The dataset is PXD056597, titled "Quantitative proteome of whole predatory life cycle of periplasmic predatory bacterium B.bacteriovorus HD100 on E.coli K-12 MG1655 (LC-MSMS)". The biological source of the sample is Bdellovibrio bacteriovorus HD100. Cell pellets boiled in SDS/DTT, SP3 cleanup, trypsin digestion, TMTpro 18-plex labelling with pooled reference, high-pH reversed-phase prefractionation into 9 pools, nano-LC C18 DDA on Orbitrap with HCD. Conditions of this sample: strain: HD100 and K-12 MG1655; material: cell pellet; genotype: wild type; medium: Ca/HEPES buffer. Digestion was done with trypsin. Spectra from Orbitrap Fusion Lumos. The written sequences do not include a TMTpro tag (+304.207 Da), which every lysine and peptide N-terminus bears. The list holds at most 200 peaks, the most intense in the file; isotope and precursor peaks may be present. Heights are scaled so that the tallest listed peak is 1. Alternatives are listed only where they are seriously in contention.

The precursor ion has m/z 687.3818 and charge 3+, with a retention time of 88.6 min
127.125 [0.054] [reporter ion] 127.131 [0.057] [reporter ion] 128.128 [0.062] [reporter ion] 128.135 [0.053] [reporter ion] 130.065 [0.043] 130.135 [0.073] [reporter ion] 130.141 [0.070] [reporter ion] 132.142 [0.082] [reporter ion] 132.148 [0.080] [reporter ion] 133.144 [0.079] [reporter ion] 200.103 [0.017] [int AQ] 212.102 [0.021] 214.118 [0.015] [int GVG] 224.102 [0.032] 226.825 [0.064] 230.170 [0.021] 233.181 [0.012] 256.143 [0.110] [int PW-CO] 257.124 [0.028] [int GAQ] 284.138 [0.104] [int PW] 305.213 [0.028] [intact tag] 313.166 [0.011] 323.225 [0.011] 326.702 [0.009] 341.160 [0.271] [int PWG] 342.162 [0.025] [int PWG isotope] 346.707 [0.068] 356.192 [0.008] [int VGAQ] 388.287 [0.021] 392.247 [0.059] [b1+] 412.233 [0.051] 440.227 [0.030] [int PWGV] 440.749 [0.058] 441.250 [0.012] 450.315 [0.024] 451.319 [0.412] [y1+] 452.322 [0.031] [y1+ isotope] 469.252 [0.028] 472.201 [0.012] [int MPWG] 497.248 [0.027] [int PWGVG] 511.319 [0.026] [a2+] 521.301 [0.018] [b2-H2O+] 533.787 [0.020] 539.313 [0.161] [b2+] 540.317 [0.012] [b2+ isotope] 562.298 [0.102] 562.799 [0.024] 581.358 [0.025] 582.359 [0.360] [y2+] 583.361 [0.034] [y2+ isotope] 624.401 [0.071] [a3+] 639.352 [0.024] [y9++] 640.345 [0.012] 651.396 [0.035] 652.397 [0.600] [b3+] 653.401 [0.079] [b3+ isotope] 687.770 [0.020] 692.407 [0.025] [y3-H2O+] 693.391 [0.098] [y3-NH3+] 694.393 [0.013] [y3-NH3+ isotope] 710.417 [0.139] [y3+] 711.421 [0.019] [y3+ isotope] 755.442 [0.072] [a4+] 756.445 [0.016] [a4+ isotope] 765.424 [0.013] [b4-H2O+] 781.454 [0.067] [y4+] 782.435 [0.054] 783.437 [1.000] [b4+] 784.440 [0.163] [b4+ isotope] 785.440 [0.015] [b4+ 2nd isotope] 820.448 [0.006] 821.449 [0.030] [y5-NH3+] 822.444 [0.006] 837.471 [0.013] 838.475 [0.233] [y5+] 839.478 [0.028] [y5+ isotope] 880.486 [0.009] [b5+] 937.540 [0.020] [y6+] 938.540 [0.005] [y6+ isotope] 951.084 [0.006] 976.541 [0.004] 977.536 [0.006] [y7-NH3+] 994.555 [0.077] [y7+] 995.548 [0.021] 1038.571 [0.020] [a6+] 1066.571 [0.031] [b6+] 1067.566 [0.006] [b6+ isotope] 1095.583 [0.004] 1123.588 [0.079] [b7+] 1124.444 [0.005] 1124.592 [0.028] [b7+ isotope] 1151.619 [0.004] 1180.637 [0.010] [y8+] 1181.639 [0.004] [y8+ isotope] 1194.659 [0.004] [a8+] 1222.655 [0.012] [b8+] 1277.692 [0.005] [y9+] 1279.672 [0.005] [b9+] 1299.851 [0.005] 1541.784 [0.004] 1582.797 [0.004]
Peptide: SFLMPWGVGAQMK
Probability correct: 99%
Modifications: only the fixed ones
Precursor error: -0.4 ppm
Explained intensity: 86%
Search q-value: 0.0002
Organism: Bdellovibrio bacteriovorus
Neutral mass: 2059.124 Da
Residues the ladder does not order: none